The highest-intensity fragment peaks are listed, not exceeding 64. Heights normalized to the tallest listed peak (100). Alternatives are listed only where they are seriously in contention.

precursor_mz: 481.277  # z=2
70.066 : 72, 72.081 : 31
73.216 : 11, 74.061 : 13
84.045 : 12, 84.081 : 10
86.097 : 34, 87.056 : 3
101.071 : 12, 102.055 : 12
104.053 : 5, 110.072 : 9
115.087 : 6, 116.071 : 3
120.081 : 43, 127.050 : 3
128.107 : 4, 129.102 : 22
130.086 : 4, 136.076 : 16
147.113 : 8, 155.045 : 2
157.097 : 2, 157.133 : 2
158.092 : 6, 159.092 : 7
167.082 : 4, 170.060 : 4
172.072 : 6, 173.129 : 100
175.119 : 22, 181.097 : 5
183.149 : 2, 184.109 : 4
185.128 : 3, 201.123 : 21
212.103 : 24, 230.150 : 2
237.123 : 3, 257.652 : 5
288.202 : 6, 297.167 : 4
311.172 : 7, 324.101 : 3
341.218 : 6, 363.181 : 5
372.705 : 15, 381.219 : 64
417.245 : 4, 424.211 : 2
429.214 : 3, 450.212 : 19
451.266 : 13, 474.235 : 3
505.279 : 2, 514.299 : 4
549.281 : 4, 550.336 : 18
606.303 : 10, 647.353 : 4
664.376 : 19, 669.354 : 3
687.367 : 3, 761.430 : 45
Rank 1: TVPNVYIR 0.99
Formula: C44H72N12O12
Intensity explained: 66%
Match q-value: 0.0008
Protein match: thioredoxin-disulfide reductase (NADPH) (NEMVEDRAFT_v1g188544, A7SDH7)
Precursor neutral mass: 960.539 Da
Residues the ladder does not order: T1-V2
Ions assigned: immonium P 70.07, immonium V 72.08, a1 74.06, immonium L/I 86.10, immonium N 87.06, immonium Y 136.08, y1-NH3 158.09, a2 173.13, y1 175.12, internal-PN-CO 184.11, b2 201.12, internal-PN 212.10, y2 288.20, internal-VPN 311.17, y6-NH3^2 372.71, y6^2 381.22, y3 451.27, internal-PNVY 474.24, y4 550.34, y5-NH3 647.35, y5 664.38, y6 761.43

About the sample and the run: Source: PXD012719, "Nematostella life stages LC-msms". The sample comes from Nematostella vectensis. The peptides result from digestion with trypsin. Instrument: Q Exactive; fragmentation: HCD.